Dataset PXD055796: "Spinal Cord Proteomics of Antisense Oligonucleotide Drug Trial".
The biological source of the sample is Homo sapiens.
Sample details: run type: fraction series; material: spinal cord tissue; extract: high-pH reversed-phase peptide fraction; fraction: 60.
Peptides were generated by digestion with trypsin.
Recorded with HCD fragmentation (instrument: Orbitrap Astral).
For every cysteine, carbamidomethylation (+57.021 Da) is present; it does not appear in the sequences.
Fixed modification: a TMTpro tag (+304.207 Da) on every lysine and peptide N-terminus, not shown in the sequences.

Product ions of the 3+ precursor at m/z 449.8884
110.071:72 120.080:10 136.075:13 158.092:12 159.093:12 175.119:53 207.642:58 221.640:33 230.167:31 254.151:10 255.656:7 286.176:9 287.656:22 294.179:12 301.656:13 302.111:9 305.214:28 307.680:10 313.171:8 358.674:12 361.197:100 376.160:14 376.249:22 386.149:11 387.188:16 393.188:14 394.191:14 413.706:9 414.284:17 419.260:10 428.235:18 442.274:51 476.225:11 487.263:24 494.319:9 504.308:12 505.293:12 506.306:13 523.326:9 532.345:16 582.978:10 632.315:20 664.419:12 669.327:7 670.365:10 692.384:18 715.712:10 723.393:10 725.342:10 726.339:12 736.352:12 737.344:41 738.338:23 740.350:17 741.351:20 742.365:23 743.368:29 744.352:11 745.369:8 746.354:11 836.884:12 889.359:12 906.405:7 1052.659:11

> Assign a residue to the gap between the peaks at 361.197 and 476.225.
The difference is 115.028, which corresponds to aspartate (D), residue mass 115.027.

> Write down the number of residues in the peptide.
Number of residues: 8.

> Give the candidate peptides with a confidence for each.
HCNGVDWR 0.99

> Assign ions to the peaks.
mz,ion
110.071,H immonium
158.092,y1-NH3
159.093,W immonium
175.119,y1
221.640,b1^2
301.656,b2^2
305.214,intact tag
358.674,b3^2
361.197,y2
387.188,b4^2
414.284,a1
442.274,b1
476.225,y3
632.315,y5
746.354,y6
889.359,y7-NH3